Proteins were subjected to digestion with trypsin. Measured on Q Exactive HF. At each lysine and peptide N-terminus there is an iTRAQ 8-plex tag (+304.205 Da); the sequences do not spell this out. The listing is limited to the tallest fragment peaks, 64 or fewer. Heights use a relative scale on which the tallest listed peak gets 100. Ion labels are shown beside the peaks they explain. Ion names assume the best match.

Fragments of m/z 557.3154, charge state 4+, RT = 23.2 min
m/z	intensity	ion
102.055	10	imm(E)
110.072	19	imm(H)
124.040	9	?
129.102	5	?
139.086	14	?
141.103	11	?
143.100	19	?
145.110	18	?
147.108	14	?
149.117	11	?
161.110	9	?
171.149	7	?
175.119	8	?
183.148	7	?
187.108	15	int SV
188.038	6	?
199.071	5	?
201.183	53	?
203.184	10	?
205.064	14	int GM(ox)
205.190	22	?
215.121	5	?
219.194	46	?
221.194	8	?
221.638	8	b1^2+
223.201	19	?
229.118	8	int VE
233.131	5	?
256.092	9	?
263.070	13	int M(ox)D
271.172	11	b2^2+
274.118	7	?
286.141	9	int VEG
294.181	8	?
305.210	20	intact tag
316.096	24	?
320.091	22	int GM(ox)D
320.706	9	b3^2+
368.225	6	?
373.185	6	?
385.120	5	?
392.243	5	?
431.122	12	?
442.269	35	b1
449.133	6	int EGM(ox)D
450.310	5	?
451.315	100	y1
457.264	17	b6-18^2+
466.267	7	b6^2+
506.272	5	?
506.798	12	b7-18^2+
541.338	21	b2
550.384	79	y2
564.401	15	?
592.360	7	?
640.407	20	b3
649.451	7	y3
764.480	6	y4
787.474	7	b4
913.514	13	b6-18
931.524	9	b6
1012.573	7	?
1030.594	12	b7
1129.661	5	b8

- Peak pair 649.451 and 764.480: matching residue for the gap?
  Difference 115.029, in line with aspartate (D) (residue mass 115.027).

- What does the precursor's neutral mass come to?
  2225.232 Da = 4 × (m/z − 1.00728).

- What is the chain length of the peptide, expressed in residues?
  15 residues long.

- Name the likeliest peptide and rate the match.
  * HVVFGSVVEGM(ox)DVVK (99%)

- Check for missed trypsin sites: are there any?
  None were missed.

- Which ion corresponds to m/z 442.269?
  For m/z 442.269, the assignment is b1: the first residue (H), charge 1+.

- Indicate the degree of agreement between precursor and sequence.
  Using the theoretical m/z of 557.3158, one obtains an error of -0.7 ppm.

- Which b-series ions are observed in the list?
  b1, b2, b3, b4, b6, b7 and b8.